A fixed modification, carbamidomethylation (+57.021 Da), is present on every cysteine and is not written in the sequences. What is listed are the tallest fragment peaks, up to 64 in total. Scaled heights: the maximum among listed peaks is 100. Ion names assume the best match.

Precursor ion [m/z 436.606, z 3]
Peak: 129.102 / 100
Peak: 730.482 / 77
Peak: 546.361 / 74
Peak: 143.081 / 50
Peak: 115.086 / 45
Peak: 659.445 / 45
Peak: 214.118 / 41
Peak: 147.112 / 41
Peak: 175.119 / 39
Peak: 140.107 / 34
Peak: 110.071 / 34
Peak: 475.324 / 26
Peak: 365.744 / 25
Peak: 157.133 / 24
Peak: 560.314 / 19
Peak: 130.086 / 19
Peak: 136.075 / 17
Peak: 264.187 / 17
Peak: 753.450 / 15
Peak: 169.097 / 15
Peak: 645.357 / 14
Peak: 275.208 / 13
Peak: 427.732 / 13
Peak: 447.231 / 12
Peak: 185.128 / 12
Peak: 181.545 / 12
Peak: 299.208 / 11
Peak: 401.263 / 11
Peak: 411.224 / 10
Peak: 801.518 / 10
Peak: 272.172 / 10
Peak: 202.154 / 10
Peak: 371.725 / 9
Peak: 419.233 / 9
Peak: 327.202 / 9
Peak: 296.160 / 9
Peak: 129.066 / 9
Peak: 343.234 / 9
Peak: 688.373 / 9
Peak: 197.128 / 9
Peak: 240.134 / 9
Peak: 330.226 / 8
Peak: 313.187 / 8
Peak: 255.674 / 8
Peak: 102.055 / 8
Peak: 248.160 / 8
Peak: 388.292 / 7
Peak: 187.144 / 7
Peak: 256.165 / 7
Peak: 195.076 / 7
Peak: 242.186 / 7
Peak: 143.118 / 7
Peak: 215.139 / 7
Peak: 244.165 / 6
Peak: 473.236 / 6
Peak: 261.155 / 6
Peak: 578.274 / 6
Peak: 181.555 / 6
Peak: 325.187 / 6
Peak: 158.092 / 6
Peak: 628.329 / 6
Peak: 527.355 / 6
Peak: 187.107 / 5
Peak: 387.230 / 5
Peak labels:
y1: 147.112
y3: 343.234
y4: 527.355
y6: 753.450
b2++: 129.102
y1-NH3: 130.086
imm(E): 102.055
Call: KKQVAPEK(prop)PVK
Conf.: probable, 90%
Modifications: propionylation on K8
Monoisotopic mass: 1306.7973 Da
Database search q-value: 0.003
Species: Homo sapiens
Residues whose order the peaks leave open: Q3-A5, P6-E7, P9-V10

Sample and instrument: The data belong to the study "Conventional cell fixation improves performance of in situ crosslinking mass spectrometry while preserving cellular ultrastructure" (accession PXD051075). The study covers Escherichia coli and Homo sapiens. Cleaved with trypsin. Instrument: Orbitrap Eclipse; fragmentation: HCD.